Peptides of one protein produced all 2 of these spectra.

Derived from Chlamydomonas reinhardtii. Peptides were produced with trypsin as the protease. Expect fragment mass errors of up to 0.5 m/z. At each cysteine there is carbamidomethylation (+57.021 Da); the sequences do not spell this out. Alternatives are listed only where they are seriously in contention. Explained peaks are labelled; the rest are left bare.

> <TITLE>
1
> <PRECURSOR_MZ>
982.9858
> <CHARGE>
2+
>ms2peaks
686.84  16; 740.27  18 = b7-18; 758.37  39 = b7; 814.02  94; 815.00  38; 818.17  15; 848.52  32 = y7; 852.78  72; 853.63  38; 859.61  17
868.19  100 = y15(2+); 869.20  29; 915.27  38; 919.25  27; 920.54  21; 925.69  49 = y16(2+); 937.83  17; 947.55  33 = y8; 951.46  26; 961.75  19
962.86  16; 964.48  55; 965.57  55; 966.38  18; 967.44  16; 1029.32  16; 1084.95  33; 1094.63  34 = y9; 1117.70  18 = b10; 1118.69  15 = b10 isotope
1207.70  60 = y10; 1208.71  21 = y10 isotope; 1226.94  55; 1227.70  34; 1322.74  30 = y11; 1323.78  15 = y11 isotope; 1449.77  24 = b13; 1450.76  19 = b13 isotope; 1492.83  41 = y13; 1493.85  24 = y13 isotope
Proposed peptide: DDNKGLDLFVCGDQIKK, probability 0.99

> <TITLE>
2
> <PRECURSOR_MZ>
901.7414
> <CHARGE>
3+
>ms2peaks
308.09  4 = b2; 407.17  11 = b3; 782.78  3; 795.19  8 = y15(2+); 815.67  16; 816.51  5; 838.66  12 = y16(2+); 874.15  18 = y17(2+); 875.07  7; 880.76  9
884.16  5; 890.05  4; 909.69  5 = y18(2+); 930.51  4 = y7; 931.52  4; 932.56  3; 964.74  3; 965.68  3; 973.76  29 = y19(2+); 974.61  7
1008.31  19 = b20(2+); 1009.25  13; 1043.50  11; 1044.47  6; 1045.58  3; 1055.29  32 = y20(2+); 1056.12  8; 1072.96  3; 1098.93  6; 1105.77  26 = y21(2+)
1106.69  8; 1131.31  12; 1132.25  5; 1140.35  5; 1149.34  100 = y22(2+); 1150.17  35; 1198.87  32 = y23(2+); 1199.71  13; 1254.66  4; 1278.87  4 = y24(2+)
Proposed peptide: M[+15.9949]CVSTYQAASGAGAAAMEELRQQTR, probability 0.99

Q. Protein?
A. aspartate-semialdehyde dehydrogenase (CHLRE_09g389689v5, A8J173).

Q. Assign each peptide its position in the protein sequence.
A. MCVSTYQAASGAGAAAMEELRQQTR (185-209), DDNKGLDLFVCGDQIKK (340-356).

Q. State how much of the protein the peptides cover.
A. 42 of 370 residues; coverage 11%.